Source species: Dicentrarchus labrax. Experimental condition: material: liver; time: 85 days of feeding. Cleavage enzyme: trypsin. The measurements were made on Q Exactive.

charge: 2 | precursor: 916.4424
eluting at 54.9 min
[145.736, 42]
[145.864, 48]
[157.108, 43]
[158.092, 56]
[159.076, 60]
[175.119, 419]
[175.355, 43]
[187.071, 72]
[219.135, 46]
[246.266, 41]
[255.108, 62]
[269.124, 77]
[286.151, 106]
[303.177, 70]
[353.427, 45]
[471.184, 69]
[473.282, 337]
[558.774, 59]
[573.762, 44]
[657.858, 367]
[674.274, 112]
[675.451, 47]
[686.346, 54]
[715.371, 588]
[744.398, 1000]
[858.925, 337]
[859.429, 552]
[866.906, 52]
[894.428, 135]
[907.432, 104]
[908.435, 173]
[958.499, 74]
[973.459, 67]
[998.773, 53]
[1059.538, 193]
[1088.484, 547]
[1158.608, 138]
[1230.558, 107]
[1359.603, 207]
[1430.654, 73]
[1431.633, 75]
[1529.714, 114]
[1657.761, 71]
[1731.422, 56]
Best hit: DATDDRVTVDAAEAVQR (very strong, 99%)
Modified residues: none; Chemical formula: C73H122N24O31; Precursor error: -0.3 ppm; Intensity explained: 82%; Bonds covered: 13 of 16; Protein match: Isocitrate dehydrogenase [NADP] (idh1, A0A8C4IYQ0); Location: 67-83; Measured neutral mass: 1830.870 Da
Explained peaks: 157.108 = y_1-H2O; 158.092 = y_1-NH3; 159.076 = a_2; 175.119 = y_1; 187.071 = b_2; 286.151 = y_2-NH3; 303.177 = y_2; 473.282 = y_4; 657.858 = y_12++; 674.274 = b_6; 715.371 = y_13++; 744.398 = y_7; 858.925 = y_16++; 859.429 = y_8; 907.432 = precursor-H2O++; 958.499 = y_9; 973.459 = b_9; 1059.538 = y_10; 1088.484 = b_10; 1158.608 = y_11; 1230.558 = b_12; 1359.603 = b_13; 1529.714 = b_15; 1657.761 = b_16